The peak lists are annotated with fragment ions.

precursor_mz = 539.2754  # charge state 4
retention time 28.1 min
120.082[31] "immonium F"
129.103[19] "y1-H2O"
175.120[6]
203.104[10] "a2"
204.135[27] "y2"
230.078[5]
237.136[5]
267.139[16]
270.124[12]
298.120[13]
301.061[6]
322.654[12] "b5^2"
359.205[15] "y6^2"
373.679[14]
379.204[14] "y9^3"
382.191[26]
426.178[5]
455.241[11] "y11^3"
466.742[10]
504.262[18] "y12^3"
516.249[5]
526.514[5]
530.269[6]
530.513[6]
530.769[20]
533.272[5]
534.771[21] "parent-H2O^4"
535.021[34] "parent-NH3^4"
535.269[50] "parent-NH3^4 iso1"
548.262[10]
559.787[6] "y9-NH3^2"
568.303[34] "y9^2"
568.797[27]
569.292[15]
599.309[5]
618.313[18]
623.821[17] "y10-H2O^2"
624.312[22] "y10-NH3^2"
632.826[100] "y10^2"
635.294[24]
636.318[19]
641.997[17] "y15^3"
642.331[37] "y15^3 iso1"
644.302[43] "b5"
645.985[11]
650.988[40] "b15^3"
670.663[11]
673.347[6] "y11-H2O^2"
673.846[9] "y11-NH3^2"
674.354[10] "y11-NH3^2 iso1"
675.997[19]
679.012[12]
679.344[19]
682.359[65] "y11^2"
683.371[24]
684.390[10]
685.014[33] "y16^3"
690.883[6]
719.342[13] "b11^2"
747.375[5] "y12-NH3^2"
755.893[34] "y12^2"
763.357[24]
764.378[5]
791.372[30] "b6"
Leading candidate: TEREQFVEFRDKNRDGK
Conf.: almost certain, 99%
Mods: none
Chemical formula: C91H144N30O31
Calculated mass: 2153.0614 Da
Precursor mass error: +5.2 ppm
Matched intensity: 65%
Bond coverage: 8 of 16
Precursor neutral mass: 2153.072 Da

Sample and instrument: Sample organism: Homo sapiens. Enzymatic digestion was performed using trypsin. Fragment ions were generated by HCD.